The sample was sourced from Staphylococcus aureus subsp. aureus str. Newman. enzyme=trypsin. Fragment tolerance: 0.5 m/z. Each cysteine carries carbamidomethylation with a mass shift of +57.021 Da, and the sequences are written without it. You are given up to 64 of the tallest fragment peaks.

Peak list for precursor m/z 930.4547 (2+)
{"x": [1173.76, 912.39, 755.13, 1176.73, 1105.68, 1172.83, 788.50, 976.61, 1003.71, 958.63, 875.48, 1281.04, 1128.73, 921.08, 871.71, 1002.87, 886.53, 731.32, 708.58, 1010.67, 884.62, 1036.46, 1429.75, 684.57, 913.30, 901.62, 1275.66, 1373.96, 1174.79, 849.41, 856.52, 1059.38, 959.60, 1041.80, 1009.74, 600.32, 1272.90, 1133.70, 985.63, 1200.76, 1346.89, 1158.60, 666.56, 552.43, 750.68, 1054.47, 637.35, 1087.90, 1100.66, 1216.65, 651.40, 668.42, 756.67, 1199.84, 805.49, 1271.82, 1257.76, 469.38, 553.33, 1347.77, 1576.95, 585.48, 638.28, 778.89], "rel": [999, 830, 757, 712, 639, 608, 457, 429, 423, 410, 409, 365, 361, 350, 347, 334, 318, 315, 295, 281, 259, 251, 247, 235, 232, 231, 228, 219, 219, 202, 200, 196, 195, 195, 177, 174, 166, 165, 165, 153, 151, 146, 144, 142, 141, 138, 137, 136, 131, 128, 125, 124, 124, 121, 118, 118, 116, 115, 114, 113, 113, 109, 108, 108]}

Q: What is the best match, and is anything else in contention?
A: ASLIEAVAETSDELM[Oxidation]EK[Label:13C(6)15N(2)], 99%

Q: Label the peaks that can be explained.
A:
* 585.48 = b6
* 666.56 = b7-H2O
* 684.57 = b7
* 788.50 = y6
* 875.48 = y7
* 884.62 = b9
* 921.08 = precursor-H2O++
* 976.61 = y8
* 985.63 = b10
* 1105.68 = y9
* 1158.60 = y10-H2O
* 1176.73 = y10
* 1257.76 = y11-H2O
* 1275.66 = y11
* 1346.89 = y12
* 1347.77 = y12 13C
* 1429.75 = b14
* 1576.95 = b15

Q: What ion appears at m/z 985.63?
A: m/z 985.63 is labelled b10, which refers to the first 10 residues (ASLIEAVAET), charge 1+.

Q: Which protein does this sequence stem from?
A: Elongation factor G (fusA, A6QEJ9), residues 212 to 228.